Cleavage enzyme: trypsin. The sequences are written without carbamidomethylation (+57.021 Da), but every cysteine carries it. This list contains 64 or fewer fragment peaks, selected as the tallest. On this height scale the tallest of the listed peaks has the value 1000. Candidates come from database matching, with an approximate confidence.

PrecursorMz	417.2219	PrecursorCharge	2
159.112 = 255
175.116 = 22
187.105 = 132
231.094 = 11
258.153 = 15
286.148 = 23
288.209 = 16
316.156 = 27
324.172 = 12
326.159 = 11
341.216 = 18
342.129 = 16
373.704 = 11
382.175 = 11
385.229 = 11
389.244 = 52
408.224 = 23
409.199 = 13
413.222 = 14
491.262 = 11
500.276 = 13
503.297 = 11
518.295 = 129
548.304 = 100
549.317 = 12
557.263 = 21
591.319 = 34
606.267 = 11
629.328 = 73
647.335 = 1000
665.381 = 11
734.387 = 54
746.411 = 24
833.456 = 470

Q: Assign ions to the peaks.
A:
mz,ion
175.116,y(1) +R
389.244,y(3) +TL
518.295,y(4) +E
647.335,y(5) +E
324.172,y(5)^2
746.411,y(6) +V
373.704,y(6)^2
187.105,b(2) +SV
316.156,b(3) +E
500.276,y(4)-18
629.328,y(5)-18
159.112,a(2)
408.224,prec-18^2

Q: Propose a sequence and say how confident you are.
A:
1. SVEETLR	high

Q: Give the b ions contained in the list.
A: b2 and b3.

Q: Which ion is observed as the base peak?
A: The signal at m/z 647.335 corresponds to y(5), namely the last 5 residues (EETLR), charge 1+.

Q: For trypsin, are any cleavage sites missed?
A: Missed cleavages: none.

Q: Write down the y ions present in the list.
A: y1, y3, y4, y5 and y6.